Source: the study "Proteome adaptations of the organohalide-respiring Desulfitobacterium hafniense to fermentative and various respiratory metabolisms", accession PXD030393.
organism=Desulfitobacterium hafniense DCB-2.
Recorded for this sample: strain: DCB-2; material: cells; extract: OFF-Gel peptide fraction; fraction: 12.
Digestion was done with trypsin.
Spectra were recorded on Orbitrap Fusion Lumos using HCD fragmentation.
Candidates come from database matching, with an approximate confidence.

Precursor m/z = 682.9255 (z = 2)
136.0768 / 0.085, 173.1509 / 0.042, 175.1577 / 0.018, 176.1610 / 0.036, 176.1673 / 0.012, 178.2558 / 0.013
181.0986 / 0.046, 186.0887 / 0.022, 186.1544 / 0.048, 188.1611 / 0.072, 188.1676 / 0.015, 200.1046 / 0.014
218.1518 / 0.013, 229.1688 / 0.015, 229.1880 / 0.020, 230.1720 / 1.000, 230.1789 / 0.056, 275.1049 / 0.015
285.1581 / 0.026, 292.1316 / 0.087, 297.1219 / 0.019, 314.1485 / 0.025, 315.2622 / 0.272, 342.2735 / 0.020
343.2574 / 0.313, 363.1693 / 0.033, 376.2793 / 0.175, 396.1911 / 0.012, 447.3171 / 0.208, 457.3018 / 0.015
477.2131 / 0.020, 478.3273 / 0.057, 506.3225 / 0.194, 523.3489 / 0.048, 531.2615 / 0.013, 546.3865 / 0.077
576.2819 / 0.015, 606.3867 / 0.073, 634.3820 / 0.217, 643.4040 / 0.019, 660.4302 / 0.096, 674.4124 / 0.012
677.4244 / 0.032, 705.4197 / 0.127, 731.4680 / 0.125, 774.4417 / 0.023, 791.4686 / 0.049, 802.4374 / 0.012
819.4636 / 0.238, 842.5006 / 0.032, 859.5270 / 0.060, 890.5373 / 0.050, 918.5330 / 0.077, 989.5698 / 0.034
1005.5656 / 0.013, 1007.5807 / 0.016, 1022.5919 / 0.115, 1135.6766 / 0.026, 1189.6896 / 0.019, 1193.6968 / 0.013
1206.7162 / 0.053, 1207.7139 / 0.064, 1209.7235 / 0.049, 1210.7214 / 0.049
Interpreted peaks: y1 (376.2793), y2 (447.3171), y3 (546.3865), y4 (660.4302), y5 (731.4680), y6 (859.5270), y7 (1022.5919), b1 (343.2574), b2 (506.3225), b3 (634.3820), b4 (705.4197), b5 (819.4636), b6 (918.5330), b7 (989.5698), y4-NH3 (643.4040), y6-NH3 (842.5006), y7-NH3 (1005.5656), b5-NH3 (802.4374), a1 (315.2622), a2 (478.3273), a3 (606.3867), a4 (677.4244), a5 (791.4686), a6 (890.5373), p-NH3++ (674.4124), int(AN) (186.0887), int(QA) (200.1046), int(ANV) (285.1581), int(YQ) (292.1316), int(QAN) (314.1485), int(YQA) (363.1693), int(YQAN) (477.2131), imm. Y (136.0768), whole tag (230.1720)
Plausible peptides:
1. [TMT6plex]-IYQANVAK[TMT6plex] - confident, 99%
Theoretical neutral mass: 1363.8229 Da; Bonds covered: 7 of 7; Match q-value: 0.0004; Protein match: Short-chain dehydrogenase/reductase SDR (Dhaf_3341, B8G2K9); Protein positions: 58-65